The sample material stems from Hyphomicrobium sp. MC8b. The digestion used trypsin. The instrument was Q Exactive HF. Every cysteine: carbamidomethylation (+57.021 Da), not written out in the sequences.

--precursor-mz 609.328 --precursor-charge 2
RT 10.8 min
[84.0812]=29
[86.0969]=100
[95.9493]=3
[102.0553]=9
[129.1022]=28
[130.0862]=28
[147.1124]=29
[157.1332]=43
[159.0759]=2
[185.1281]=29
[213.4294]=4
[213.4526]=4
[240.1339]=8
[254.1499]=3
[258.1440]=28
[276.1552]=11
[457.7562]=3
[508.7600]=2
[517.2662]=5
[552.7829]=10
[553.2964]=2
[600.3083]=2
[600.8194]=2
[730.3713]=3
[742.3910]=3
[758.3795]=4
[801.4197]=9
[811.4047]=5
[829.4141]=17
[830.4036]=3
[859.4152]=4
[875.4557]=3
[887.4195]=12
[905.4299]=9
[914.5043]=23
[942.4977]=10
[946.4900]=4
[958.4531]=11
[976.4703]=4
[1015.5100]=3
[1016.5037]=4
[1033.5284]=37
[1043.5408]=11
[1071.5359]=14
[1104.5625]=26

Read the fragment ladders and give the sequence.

A precursor at m/z 609.328 with charge 2+ means a neutral mass of 1216.641 Da.

Start at 19.018 (water plus a proton) and follow the y series from the C-terminus:
y1 147.1124: +128.0946 = K
y2 276.1552: +129.0428 = E
y ion 875.4557: +599.3005 = a gap (residues unknown)
y ion 946.4900: +71.0343 = A
y ion 1033.5284: +87.0384 = S
y ion 1104.5625: +71.0341 = A
Last y ion to whole peptide (MH+): 113.09 = L/I

Starting from a proton (1.007), the b series reads from the N-terminus:
b2 185.1281: +184.1208 = a gap (could be A + L/I, in either order)
b ion 829.4141: +644.2860 = a gap (residues unknown)
b ion 942.4977: +113.0836 = L/I
b ion 1071.5359: +129.0382 = E
Whole peptide (MH+, less water) minus the last b ion: 128.10 = K

Across the two ladders, b 829.4141 to the complement of y 875.4557: 486.21 = a gap (residues unknown)

Combined: LASA[gap 486.21]LEK. These steps give only the mass of each gap. Mass does not tell L from I, so L stands for either.

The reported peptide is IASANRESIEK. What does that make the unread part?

Gap 486.21 -> NRES (486.219)
Peptide mass: 1216.641 Da (calculated).

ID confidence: 99%
Fragment matches: [(84.0812, "imm. K-NH3"), (86.0969, "imm. L/I"), (102.0553, "imm. E"), (129.1022, "y1-H2O"), (130.0862, "y1-NH3"), (147.1124, "y1"), (157.1332, "a2"), (159.0759, "internal-AS"), (185.1281, "b2"), (254.1499, "b3-H2O"), (258.1440, "y2-H2O"), (276.1552, "y2"), (517.2662, "y9^2+"), (552.7829, "y10^2+"), (801.4197, "a8"), (811.4047, "b8-H2O"), (829.4141, "b8"), (875.4557, "y7"), (914.5043, "a9"), (942.4977, "b9"), (946.4900, "y8"), (1015.5100, "y9-H2O"), (1016.5037, "y9-NH3"), (1033.5284, "y9"), (1043.5408, "a10"), (1071.5359, "b10"), (1104.5625, "y10")]